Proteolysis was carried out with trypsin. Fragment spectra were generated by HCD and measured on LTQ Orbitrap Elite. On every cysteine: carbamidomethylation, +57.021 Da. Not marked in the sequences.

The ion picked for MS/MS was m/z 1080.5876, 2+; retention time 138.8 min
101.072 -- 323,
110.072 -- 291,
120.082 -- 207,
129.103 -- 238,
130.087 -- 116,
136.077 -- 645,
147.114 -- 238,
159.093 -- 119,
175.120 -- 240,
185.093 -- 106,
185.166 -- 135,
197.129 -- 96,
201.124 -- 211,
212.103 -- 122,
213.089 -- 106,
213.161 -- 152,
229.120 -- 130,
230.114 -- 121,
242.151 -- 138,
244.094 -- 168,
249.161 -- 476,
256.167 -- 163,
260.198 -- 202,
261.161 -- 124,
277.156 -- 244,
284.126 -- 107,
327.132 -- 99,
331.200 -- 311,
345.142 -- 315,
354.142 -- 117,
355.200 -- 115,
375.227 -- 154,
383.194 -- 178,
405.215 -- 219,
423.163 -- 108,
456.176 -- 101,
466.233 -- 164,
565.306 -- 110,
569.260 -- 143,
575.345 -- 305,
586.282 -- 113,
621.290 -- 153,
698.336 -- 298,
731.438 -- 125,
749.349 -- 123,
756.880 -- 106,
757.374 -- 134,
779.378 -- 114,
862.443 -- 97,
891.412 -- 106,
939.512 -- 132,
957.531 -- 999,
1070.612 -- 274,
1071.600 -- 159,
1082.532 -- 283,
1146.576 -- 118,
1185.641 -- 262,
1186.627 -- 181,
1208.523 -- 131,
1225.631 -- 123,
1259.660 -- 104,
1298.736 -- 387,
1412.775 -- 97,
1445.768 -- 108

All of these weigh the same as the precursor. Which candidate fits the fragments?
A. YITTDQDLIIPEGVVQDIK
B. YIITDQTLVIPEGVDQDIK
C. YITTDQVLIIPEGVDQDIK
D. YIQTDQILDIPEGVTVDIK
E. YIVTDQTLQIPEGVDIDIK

Option D: YIQTDQILDIPEGVTVDIK.

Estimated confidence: 90%
Interpreted peaks: 147.11 = y1, 260.20 = y2, 375.23 = y3, 575.35 = y5, 731.44 = y7, 957.53 = y9, 1070.61 = y10, 1185.64 = y11, 1298.74 = y12, 277.16 = b2, 405.22 = b3, 621.29 = b5, 749.35 = b6, 862.44 = b7, 129.10 = y1-H2O, 130.09 = y1-NH3, 939.51 = y9-H2O, 249.16 = a2, 201.12 = int(VT), 212.10 = int(QT-H2O), 229.12 = int(LD), 230.11 = int(QT), 242.15 = int(IQ), 244.09 = int(DQ), 284.13 = int(PEG), 327.13 = int(QTD-H2O), 345.14 = int(QTD), 383.19 = int(PEGV), 101.07 = immonium Q, 136.08 = immonium Y